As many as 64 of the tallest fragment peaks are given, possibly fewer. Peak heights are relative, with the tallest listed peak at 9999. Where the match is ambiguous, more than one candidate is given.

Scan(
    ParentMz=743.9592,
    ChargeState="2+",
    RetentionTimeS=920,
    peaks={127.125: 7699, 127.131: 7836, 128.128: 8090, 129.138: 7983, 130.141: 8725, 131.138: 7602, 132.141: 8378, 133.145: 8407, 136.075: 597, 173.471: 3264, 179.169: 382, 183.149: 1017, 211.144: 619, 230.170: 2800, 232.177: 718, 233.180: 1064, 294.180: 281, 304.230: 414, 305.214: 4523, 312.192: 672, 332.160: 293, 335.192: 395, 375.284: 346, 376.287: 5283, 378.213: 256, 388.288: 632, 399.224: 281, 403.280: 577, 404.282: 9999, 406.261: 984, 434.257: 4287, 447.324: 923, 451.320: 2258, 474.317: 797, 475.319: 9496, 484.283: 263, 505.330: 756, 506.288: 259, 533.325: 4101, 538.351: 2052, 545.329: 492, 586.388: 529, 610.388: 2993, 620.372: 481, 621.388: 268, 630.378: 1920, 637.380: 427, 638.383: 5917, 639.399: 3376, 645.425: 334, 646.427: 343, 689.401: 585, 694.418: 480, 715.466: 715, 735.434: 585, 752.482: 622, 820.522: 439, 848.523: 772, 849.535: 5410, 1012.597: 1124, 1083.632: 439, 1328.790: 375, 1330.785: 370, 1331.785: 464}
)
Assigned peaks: {"451.320": "y(1)", "538.351": "y(2)", "639.399": "y(3)", "752.482": "y(4)", "849.535": "y(5)", "1012.597": "y(6)", "1083.632": "y(7)", "404.282": "b(1)", "475.319": "b(2)", "638.383": "b(3)", "735.434": "b(4)", "848.523": "b(5)", "621.388": "y(3)-H2O", "620.372": "b(3)-H2O", "376.287": "a(1)", "447.324": "a(2)", "610.388": "a(3)", "820.522": "a(5)", "294.180": "internal PIT-H2O", "312.192": "internal PIT", "332.160": "internal AYP", "399.224": "internal PITS", "136.075": "imm(Y)", "305.214": "whole tag"}
Proposed peptide: (+304.21)-VAYPITSK(+304.21) (confident, 99%)
PTMs: an iTRAQ 8-plex tag on the N-terminus and an iTRAQ 8-plex tag on K8
Chemical formula: C55[13C]14H115N15[15N]2O18
Error: +1.5 ppm
Residues whose order the peaks leave open: none

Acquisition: Species sampled: Saccharomyces cerevisiae. Digestion was done with trypsin. Fragmentation was carried out by HCD.